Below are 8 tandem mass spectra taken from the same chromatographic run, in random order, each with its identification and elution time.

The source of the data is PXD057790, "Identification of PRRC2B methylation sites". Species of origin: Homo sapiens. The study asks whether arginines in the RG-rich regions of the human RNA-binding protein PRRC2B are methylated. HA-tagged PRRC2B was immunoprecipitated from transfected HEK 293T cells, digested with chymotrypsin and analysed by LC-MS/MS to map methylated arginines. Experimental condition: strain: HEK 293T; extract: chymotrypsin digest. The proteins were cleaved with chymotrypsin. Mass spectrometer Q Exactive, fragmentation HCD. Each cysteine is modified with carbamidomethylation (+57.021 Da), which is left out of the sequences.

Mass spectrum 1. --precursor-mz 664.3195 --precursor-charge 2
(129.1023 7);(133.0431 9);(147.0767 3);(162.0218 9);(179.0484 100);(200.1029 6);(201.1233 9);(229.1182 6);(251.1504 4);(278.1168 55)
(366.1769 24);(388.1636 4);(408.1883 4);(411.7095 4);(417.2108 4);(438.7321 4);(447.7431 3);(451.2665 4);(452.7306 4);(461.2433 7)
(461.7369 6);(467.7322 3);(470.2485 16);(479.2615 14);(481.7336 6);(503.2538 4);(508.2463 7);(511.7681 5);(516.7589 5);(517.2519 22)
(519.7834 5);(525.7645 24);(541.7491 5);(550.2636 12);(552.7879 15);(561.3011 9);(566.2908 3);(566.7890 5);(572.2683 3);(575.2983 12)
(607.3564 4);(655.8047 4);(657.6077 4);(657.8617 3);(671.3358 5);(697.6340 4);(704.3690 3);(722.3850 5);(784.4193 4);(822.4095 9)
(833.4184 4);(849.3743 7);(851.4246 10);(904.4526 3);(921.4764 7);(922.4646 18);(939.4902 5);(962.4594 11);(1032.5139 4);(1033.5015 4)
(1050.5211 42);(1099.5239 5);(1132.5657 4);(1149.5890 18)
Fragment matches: 179.0484: y1 | 278.1168: y2 | 849.3743: y7 | 962.4594: y8 | 481.7336: y8²⁺ | 1099.5239: y9 | 550.2636: y9²⁺ | 229.1182: b2 | 366.1769: b3 | 479.2615: b4 | 607.3564: b5 | 722.3850: b6 | 851.4246: b7 | 922.4646: b8 | 461.7369: b8²⁺ | 1050.5211: b9 | 525.7645: b9²⁺ | 1149.5890: b10 | 575.2983: b10²⁺ | 388.1636: y3-H2O | 541.7491: y9-NH3²⁺ | 704.3690: b6-H2O | 833.4184: b7-H2O | 417.2108: b7-H2O²⁺ | 904.4526: b8-H2O | 452.7306: b8-H2O²⁺ | 1032.5139: b9-H2O | 1033.5015: b9-NH3 | 516.7589: b9-H2O²⁺ | 517.2519: b9-NH3²⁺ | 1132.5657: b10-NH3 | 566.2908: b10-H2O²⁺ | 566.7890: b10-NH3²⁺ | 201.1233: a2 | 451.2665: a4 | 655.8047: p-NH3²⁺ | 200.1029: AQ internal | 251.1504: HL internal | 133.0431: imm(C(cam))
Likeliest peptide: VEHLKDEAQVC (confident, 99%)
tR = 23.0 min

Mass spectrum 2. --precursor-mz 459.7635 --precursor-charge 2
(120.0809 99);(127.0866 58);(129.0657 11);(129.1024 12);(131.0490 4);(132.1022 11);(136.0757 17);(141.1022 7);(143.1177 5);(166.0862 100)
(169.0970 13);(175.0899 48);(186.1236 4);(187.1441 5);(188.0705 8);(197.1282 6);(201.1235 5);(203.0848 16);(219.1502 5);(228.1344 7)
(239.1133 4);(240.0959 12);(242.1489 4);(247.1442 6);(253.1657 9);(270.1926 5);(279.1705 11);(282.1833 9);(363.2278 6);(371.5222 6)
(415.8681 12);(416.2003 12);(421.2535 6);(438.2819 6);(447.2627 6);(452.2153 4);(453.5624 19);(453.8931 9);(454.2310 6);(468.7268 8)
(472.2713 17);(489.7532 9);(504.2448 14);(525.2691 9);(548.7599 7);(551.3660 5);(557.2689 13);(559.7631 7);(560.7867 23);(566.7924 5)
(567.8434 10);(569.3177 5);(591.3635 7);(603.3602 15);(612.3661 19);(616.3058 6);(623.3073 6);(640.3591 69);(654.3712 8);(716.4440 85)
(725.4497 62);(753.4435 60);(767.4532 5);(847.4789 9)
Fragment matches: 166.0862: y1 | 279.1705: y2 | 447.2627: y4 | 603.3602: y5 | 716.4440: y6 | 847.4789: y7 | 203.0848: b2 | 472.2713: b4 | 569.3177: b5 | 640.3591: b6 | 753.4435: b7 | 175.0899: a2 | 612.3661: a6 | 725.4497: a7 | 141.1022: PA-CO internal | 169.0970: PA internal | 270.1926: LR internal | 282.1833: PAL internal | 438.2819: LRPA internal | 120.0809: imm(F)
Likeliest peptide: AMLRPALF (confident, 99%)
tR = 48.4 min

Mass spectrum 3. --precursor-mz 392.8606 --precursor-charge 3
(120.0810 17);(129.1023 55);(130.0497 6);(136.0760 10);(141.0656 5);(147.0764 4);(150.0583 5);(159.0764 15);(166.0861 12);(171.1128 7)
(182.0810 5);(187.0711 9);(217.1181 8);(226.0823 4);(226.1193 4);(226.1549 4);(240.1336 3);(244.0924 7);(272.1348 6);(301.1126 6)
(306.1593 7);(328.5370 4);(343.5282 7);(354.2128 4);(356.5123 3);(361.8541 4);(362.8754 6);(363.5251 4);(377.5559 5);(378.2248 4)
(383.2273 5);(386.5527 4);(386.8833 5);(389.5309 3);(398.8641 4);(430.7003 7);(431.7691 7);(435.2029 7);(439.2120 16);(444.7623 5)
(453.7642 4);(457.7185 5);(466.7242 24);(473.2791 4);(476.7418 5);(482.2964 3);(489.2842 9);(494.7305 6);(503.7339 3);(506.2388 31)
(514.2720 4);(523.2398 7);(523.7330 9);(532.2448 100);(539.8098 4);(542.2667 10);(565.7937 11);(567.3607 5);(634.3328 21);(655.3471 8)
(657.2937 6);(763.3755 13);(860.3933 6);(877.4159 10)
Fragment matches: 150.0583: y1 | 306.1593: y2 | 435.2029: y3 | 506.2388: y4 | 634.3328: y5 | 763.3755: y6 | 877.4159: y7 | 439.2120: y7²⁺ | 503.7339: y8²⁺ | 532.2448: y9²⁺ | 171.1128: b2 | 860.3933: y7-NH3 | 430.7003: y7-NH3²⁺ | 494.7305: y8-H2O²⁺ | 523.2398: y9-H2O²⁺ | 523.7330: y9-NH3²⁺ | 159.0764: GE-CO internal | 187.0711: GE internal | 226.0823: EN-H2O internal | 244.0924: EN internal | 301.1126: GEN internal
Likeliest peptide: IGENEKAERM (confident, 99%)
tR = 21.1 min

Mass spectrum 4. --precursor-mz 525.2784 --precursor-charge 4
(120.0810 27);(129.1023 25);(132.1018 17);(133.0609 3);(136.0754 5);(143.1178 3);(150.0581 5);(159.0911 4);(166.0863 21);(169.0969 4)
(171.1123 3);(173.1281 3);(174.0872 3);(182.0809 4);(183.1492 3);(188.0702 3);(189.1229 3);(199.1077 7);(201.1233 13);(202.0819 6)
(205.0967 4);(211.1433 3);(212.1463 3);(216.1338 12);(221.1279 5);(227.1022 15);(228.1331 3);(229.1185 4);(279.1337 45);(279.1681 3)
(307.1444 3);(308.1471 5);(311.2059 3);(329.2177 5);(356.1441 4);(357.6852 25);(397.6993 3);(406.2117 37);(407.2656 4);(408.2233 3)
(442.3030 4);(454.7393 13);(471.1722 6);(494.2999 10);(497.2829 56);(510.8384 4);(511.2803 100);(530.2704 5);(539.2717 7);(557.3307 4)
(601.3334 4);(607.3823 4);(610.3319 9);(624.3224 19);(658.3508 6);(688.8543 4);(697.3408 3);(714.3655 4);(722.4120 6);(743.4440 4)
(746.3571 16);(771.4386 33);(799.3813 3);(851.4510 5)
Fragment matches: 166.0863: y1 | 279.1681: y2 | 407.2656: y3 | 494.2999: y4 | 607.3823: y5 | 722.4120: y6 | 851.4510: y7 | 539.2717: y9²⁺ | 714.3655: b6 | 357.6852: b6²⁺ | 406.2117: b7²⁺ | 454.7393: b8²⁺ | 511.2803: b9²⁺ | 624.3224: b11²⁺ | 688.8543: b12²⁺ | 746.3571: b13²⁺ | 530.2704: y9-H2O²⁺ | 697.3408: b6-NH3 | 397.6993: b7-NH3²⁺ | 173.1281: LS-CO internal | 183.1492: PL-CO internal | 199.1077: EP-CO internal | 201.1233: LS internal | 211.1433: PL internal | 216.1338: SK internal | 227.1022: EP internal | 229.1185: DL internal | 311.2059: LSK-H2O internal | 329.2177: LSK internal | 356.1441: PEE internal | 442.3030: LSKL internal | 471.1722: PEED internal | 120.0810: imm(F)
Likeliest peptide: RQSRGEPPLPEEDLSKLF (confident, 99%)
tR = 49.2 min

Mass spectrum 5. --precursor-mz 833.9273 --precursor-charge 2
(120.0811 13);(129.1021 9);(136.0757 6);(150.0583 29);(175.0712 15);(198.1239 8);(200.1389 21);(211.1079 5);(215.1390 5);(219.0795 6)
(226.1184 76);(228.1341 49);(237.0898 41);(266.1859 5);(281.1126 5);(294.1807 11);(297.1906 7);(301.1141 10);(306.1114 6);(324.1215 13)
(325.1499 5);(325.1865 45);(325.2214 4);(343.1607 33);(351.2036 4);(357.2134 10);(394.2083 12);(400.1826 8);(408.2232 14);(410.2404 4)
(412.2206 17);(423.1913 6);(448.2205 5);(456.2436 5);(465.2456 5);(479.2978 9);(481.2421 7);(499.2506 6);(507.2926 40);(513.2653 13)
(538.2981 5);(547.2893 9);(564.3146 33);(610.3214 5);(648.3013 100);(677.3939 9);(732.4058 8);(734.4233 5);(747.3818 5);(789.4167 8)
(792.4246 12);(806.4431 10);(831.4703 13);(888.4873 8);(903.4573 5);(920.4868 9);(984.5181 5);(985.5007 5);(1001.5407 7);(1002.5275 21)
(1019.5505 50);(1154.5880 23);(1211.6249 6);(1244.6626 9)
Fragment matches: 150.0583: y1 | 237.0898: y2 | 324.1215: y3 | 423.1913: y4 | 648.3013: y6 | 1154.5880: y11 | 228.1341: b2 | 343.1607: b3 | 456.2436: b4 | 513.2653: b5 | 610.3214: b6 | 806.4431: b8 | 920.4868: b9 | 1019.5505: b10 | 1244.6626: b12 | 219.0795: y2-H2O | 306.1114: y3-H2O | 211.1079: b2-NH3 | 325.1499: b3-H2O | 789.4167: b8-NH3 | 903.4573: b9-NH3 | 1001.5407: b10-H2O | 1002.5275: b10-NH3 | 200.1389: a2 | 175.0712: SS internal | 198.1239: PQ-CO internal | 226.1184: PQ internal | 294.1807: PPV internal | 325.1865: VPQ internal | 351.2036: GPPV internal | 408.2232: PPVN internal | 410.2404: PVNV internal | 412.2206: PQVS internal | 499.2506: PQVSS internal | 507.2926: PPVNV internal
Likeliest peptide: NLDLGPPVNVPQVSSM (confident, 99%)
tR = 54.2 min

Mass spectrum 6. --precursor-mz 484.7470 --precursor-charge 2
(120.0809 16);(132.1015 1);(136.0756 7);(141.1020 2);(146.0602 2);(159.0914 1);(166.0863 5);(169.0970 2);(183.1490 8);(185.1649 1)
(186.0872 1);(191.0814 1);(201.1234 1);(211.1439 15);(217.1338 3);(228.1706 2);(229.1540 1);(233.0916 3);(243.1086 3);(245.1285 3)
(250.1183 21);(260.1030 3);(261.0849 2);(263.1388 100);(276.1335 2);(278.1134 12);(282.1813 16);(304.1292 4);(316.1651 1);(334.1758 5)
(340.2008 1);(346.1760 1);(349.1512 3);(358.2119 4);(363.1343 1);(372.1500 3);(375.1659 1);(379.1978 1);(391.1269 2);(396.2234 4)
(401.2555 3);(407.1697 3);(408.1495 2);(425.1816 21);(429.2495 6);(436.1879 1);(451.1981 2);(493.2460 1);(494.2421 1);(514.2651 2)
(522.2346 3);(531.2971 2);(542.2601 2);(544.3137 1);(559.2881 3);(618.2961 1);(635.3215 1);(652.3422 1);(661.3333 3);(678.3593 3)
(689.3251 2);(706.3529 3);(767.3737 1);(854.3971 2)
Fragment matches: 166.0863: y1 | 263.1388: y2 | 334.1758: y3 | 544.3137: y5 | 278.1134: b2 | 425.1816: b3 | 522.2346: b4 | 635.3215: b5 | 706.3529: b6 | 245.1285: y2-H2O | 316.1651: y3-H2O | 429.2495: y4-H2O | 260.1030: b2-H2O | 261.0849: b2-NH3 | 407.1697: b3-H2O | 618.2961: b5-NH3 | 689.3251: b6-NH3 | 250.1183: a2 | 494.2421: a4 | 678.3593: a6 | 141.1020: AP-CO internal | 169.0970: AP internal | 183.1490: PL-CO internal | 211.1439: PL internal | 282.1813: PLA internal | 358.2119: FPL internal | 120.0809: imm(F) | 136.0756: imm(Y)
Likeliest peptide: NYFPLAPF (confident, 99%)
tR = 59.5 min

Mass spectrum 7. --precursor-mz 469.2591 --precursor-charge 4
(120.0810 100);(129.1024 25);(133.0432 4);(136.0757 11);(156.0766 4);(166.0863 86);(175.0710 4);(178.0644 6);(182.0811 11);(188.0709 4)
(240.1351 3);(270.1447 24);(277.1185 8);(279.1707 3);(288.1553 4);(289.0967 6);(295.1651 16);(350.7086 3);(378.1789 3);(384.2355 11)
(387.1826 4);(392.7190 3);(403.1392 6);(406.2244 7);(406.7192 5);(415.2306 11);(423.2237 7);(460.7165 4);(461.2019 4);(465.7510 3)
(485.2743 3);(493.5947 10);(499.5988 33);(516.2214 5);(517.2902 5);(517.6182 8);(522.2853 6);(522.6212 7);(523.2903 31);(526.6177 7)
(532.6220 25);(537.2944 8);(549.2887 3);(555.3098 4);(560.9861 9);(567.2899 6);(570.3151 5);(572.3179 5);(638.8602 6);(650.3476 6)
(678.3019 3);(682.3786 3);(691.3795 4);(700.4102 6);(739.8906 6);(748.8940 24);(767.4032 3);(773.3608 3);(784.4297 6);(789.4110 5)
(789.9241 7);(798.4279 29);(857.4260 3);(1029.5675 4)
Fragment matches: 166.0863: y1 | 279.1707: y2 | 523.2903: y9²⁺ | 572.3179: b5 | 700.4102: b6 | 350.7086: b6²⁺ | 415.2306: b7²⁺ | 465.7510: b8²⁺ | 1029.5675: b9 | 691.3795: b12²⁺ | 748.8940: b13²⁺ | 499.5988: b13³⁺ | 798.4279: b14²⁺ | 532.6220: b14³⁺ | 570.3151: b15³⁺ | 406.2244: b7-H2O²⁺ | 406.7192: b7-NH3²⁺ | 638.8602: b11-H2O²⁺ | 682.3786: b12-H2O²⁺ | 739.8906: b13-H2O²⁺ | 120.0810: imm(F)
Likeliest peptide: LTRSNKETVKHSDVLF (confident, 99%)
tR = 28.3 min

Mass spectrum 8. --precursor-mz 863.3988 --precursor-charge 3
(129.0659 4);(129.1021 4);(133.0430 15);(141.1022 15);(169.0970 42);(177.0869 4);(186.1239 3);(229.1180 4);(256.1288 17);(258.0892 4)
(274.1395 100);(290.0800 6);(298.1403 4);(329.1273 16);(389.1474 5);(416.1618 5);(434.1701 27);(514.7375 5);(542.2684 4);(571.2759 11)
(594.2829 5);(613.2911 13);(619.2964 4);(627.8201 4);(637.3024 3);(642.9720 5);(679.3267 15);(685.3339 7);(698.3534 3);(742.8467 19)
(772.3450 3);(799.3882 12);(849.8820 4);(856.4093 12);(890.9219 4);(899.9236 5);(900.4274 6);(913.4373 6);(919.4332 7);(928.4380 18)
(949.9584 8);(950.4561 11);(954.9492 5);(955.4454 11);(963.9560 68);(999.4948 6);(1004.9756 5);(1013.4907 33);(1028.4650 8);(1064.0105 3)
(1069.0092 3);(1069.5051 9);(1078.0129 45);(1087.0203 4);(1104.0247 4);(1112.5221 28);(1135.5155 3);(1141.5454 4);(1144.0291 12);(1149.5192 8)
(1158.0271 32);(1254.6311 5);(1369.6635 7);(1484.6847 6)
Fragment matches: 177.0869: y2 | 274.1395: y3 | 434.1701: y4 | 542.2684: b5 | 679.3267: b6 | 913.4373: b8 | 1028.4650: b9 | 514.7375: b9²⁺ | 1141.5454: b10 | 571.2759: b10²⁺ | 1254.6311: b11 | 627.8201: b11²⁺ | 1369.6635: b12 | 685.3339: b12²⁺ | 1484.6847: b13 | 742.8467: b13²⁺ | 799.3882: b14²⁺ | 856.4093: b15²⁺ | 899.9236: b16²⁺ | 928.4380: b17²⁺ | 963.9560: b18²⁺ | 1013.4907: b19²⁺ | 1078.0129: b20²⁺ | 1158.0271: b21²⁺ | 256.1288: y3-H2O | 416.1618: y4-H2O | 890.9219: b16-H2O²⁺ | 919.4332: b17-H2O²⁺ | 954.9492: b18-H2O²⁺ | 1004.9756: b19-NH3²⁺ | 1069.0092: b20-H2O²⁺ | 1069.5051: b20-NH3²⁺ | 1149.5192: b21-NH3²⁺ | 186.1239: a2 | 129.0659: GA internal | 141.1022: PA-CO internal | 169.0970: PA internal | 229.1180: DI internal | 258.0892: CP internal | 290.0800: EC internal | 329.1273: CPA internal | 389.1474: VEC internal | 133.0430: imm(C(cam)) | 900.4274: b16²⁺ iso1
Likeliest peptide: NVDGRHPHDIIDDINSGAVECPAS (confident, 99%)
tR = 38.8 min